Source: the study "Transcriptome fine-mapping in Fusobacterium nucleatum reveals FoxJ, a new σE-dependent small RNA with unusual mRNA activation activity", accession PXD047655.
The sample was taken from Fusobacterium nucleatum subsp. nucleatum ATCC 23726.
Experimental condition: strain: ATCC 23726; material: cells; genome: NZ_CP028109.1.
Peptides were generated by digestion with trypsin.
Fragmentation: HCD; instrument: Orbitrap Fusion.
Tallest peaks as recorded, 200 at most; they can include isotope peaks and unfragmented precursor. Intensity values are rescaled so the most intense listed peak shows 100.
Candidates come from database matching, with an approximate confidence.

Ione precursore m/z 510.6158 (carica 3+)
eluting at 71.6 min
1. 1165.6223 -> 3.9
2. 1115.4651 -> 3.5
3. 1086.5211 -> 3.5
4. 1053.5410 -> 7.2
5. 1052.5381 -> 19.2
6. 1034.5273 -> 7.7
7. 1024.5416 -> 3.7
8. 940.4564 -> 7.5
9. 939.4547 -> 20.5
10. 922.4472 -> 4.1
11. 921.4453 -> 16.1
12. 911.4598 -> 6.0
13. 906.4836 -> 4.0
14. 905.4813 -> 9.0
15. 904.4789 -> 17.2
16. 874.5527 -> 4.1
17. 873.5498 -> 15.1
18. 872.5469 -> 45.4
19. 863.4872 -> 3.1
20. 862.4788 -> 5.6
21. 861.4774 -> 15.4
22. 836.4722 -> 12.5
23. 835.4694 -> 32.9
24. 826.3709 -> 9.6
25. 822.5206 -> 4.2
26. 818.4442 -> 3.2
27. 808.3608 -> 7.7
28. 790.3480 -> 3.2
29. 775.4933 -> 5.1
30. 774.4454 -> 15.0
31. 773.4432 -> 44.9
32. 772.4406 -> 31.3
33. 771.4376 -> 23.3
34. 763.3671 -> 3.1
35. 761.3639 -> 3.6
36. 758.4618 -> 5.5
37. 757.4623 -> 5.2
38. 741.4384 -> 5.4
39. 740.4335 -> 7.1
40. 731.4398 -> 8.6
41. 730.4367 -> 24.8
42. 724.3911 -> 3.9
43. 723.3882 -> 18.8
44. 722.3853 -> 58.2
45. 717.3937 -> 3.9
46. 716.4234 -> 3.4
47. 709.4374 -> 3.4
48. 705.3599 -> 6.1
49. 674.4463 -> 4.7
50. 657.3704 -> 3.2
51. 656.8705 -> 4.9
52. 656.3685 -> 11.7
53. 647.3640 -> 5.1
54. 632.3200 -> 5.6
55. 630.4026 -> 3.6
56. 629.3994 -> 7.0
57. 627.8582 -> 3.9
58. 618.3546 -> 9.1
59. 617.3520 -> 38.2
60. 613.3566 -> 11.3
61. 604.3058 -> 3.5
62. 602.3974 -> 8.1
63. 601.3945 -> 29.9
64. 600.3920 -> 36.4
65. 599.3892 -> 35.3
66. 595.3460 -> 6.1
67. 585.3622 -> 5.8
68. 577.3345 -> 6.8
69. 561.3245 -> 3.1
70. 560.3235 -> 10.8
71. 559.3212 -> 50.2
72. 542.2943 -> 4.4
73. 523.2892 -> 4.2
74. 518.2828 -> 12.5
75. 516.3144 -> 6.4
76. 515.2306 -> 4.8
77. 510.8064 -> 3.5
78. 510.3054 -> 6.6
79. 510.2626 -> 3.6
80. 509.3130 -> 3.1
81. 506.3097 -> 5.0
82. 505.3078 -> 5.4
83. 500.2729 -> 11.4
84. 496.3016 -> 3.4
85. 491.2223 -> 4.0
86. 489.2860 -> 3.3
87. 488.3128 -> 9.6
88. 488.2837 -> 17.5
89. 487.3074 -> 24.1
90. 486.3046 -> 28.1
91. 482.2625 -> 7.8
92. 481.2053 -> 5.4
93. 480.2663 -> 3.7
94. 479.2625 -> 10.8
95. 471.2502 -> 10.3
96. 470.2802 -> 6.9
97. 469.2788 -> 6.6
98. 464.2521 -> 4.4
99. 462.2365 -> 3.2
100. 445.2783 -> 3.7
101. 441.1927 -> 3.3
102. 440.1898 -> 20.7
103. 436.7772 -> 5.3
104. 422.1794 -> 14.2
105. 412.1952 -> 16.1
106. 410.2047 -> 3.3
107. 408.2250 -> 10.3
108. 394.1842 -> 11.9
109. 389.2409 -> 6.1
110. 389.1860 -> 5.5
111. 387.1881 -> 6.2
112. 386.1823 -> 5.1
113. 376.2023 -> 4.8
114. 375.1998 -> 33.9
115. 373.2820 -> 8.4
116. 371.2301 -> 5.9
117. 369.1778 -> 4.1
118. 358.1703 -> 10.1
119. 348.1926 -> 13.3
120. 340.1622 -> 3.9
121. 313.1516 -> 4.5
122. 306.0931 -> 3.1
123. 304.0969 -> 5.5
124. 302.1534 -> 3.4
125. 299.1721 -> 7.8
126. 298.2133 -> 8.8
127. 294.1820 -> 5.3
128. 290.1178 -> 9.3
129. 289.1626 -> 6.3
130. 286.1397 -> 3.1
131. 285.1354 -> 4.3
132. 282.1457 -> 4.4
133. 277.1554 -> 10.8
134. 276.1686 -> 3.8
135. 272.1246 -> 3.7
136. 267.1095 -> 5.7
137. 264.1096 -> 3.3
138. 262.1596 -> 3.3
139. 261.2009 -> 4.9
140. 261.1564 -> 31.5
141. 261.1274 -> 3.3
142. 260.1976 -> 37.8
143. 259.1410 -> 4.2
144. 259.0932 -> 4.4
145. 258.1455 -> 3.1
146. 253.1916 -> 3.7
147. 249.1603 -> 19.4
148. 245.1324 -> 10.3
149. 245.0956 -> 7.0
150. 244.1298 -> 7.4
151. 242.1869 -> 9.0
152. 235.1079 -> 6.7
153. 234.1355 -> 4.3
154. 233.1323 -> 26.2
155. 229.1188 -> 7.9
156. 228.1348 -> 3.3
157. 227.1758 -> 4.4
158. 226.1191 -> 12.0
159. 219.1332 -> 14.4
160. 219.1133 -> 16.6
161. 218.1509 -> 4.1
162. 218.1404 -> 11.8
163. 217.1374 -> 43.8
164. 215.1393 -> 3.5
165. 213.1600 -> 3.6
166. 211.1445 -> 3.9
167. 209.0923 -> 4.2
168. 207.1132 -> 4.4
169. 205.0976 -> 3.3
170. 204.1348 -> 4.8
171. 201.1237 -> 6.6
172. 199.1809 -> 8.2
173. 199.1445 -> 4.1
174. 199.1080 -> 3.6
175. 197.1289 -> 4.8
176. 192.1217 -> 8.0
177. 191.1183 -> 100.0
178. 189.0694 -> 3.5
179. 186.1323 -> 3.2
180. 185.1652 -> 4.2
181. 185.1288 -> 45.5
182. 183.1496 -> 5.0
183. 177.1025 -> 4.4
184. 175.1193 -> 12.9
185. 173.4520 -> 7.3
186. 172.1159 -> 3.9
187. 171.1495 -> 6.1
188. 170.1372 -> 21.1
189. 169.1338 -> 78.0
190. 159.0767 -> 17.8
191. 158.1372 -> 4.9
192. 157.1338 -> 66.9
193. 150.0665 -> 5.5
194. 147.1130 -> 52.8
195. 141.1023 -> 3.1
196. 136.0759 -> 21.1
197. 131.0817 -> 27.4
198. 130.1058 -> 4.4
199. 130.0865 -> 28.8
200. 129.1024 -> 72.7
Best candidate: AFGTGSHPTTSLLLK
Conf.: 99%
Chemical formula: C69H112N18O21
Error: +0.4 ppm
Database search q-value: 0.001
Protein: Ribosomal protein L11 methyltransferase (prmA, Q8R6G7)
Protein positions: 151-165
Protein's organism: Fusobacterium nucleatum
Neutral mass: 1528.826 Da
Order not shown by the fragments: A1-F2, G5-S6, T10-L12
Peak labels: y1 147.1130; y2 260.1976; y3 373.2820; y6 674.4463; y7 775.4933; y8 872.5469; y8++ 436.7772; y9++ 505.3078; y11++ 577.3345; y12++ 627.8582; y13++ 656.3685; b2 219.1133; y1-H2O 129.1024; y1-NH3 130.0865; y2-H2O 242.1869; y7-NH3 758.4618; y9-H2O++ 496.3016; y13-H2O++ 647.3640; a2 191.1183; y1-H2O isotope 130.1058; a2 isotope 192.1217; y2 isotope 261.2009; y13++ isotope 656.8705; y13++ 2nd isotope 657.3704; y8 isotope 873.5498; y8 2nd isotope 874.5527
Apparently also in the isolation window: ALLYAINGGK (2+, m/z 510.30): b2 185.1288; y2 204.1348; y3 261.1564; b3 298.2133; y4 375.1998; y5 488.2837; y6 559.3212; y7 722.3853; y8 835.4694